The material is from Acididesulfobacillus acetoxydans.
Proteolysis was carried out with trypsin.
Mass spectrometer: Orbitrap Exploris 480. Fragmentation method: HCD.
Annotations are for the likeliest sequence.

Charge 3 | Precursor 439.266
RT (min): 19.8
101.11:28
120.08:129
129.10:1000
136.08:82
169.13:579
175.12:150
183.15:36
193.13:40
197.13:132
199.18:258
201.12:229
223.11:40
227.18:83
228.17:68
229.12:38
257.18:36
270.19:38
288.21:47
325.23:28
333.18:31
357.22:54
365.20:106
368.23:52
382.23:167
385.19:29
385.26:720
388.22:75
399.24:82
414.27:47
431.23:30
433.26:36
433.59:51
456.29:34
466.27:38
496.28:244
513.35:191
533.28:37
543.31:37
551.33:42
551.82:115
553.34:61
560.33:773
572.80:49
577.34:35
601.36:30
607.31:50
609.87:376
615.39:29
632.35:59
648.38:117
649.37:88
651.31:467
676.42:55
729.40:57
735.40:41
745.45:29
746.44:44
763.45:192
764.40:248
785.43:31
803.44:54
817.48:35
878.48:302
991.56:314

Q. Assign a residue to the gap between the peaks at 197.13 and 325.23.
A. The residue mass of lysine (K) is 128.09, which matches the gap of 128.10.

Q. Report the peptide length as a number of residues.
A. 11 residues long.

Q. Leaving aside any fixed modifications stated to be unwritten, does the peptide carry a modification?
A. No modification to report.

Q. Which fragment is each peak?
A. 101.11 imm(K); 136.08 imm(Y); 169.13 a(2); 175.12 y(1); 193.13 y(3)^2; 197.13 b(2); 201.12 internal-LD-28; 228.17 internal-VK; 229.12 internal-LD; 257.18 y(4)^2; 288.21 y(2); 325.23 b(3); 357.22 internal-KLD; 368.23 y(3)-17; 382.23 y(6)^2; 385.26 y(3); 431.23 y(7)-17^2; 433.26 prec-18^3; 433.59 prec-17^3; 456.29 internal-VKLD; 466.27 b(8)^2; 496.28 y(8)^2; 513.35 y(4); 551.33 y(9)-18^2; 551.82 y(9)-17^2; 553.34 b(5); 560.33 y(9)^2; 609.87 y(10)^2; 676.42 y(5); 745.45 y(6)-18; 763.45 y(6); 785.43 b(7)-18; 803.44 b(7); 878.48 y(7); 991.56 y(8)

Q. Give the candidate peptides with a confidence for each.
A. PVKLDSYKPLR (near certain, 99%)

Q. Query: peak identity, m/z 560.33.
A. It is y(9)^2 at m/z 560.33: the last 9 residues (KLDSYKPLR), charge 2+.